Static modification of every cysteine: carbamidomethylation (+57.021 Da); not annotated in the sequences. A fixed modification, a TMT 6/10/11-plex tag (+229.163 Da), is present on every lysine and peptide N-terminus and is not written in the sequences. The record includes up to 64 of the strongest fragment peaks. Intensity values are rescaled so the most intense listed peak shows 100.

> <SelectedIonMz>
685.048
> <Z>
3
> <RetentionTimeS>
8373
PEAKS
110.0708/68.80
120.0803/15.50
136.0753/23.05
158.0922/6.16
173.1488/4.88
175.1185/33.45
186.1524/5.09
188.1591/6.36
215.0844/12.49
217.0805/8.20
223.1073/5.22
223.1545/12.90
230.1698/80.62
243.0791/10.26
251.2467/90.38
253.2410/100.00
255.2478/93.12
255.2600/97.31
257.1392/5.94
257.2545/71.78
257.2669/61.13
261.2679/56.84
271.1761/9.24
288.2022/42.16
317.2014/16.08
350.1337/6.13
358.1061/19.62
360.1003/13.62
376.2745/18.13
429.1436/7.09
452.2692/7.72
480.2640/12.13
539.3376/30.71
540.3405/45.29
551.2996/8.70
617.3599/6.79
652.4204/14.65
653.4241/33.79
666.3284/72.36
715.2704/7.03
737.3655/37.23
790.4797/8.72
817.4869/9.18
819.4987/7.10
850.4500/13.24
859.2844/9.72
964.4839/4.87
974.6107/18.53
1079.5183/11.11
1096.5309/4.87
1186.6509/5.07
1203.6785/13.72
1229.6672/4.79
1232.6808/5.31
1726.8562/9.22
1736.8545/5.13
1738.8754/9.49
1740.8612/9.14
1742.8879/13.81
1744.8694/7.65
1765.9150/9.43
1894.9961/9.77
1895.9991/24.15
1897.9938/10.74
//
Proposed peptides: {"SYADAINDKLSELR": "confident"}
Elemental formula: C84[13C]8H151N21[15N]2O29
Measured neutral mass: 2052.122 Da
Residues whose order the peaks leave open: L10-E12
What each peak is: Imm-Y at 136.0753; y1-NH3 at 158.0922; y1 at 175.1185; intact tag at 230.1698; y2-NH3 at 271.1761; y2 at 288.2022; b1 at 317.2014; YAD internal at 350.1337; a2 at 452.2692; b2 at 480.2640; b3 at 551.2996; y5 at 617.3599; b4 at 666.3284; b5 at 737.3655; b6 at 850.4500; b7 at 964.4839; y6 at 974.6107; b8 at 1079.5183; y8-NH3 at 1186.6509; y8 at 1203.6785

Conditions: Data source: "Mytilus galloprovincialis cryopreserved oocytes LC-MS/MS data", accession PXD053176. Organism: Mytilus galloprovincialis. The study tests how two cryoprotectants, dimethyl sulfoxide and ethylene glycol, affect Mediterranean mussel oocytes, either alone with flash freezing or followed by monitored slow freezing, against seawater controls. Oocytes from four females were split into five treatments. The 20 samples were TMT-labelled and pooled, so each run holds a mix of conditions. Recorded for this sample: material: oocytes; multiplexed conditions: seawater control, DMSO 1.5 M, ethylene glycol 1.5 M, each cryoprotectant with flash freezing or monitored slow freezing; fraction: 5. The digest was prepared with trypsin. Instrument = LTQ Orbitrap Elite.